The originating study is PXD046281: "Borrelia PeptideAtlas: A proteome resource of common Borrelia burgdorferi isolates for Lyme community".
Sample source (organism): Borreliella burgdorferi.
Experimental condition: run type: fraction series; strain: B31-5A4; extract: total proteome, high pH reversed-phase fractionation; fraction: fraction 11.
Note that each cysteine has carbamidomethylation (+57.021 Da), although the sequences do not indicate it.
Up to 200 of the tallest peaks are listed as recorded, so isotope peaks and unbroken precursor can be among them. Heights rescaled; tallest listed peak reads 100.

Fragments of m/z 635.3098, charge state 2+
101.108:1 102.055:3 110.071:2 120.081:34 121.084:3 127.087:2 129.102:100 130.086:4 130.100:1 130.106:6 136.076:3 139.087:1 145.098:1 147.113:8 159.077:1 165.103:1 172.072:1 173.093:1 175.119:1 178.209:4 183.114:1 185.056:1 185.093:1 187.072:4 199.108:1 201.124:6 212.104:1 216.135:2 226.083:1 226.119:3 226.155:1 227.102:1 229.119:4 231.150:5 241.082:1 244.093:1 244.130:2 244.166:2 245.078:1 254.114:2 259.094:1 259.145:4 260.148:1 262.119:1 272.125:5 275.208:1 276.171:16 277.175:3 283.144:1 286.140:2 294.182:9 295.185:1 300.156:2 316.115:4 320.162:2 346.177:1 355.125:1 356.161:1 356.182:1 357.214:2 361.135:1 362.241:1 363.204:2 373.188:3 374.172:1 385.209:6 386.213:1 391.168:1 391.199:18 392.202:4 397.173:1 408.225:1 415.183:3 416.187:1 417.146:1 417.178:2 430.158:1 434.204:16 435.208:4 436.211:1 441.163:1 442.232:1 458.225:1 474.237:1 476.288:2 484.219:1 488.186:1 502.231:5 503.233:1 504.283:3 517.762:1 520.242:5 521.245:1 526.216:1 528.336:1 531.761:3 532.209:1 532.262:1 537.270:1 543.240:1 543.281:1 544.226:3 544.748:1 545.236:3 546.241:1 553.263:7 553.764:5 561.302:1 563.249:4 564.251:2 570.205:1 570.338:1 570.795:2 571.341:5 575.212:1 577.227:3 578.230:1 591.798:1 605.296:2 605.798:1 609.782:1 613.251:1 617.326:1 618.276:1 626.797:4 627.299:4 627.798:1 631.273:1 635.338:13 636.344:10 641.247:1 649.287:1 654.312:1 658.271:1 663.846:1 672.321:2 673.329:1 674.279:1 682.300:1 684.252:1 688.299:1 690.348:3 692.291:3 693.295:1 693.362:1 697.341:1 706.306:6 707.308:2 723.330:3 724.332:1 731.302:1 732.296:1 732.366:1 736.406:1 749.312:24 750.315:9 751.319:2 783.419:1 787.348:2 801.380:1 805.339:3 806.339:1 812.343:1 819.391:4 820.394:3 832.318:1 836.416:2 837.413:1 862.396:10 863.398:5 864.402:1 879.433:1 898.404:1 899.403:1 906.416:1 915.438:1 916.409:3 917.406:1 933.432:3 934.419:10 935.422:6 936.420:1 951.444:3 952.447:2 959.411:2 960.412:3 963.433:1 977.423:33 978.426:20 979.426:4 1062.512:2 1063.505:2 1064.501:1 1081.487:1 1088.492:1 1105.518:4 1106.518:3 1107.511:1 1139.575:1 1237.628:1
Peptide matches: no reliable match
Precursor neutral mass: 1268.605 Da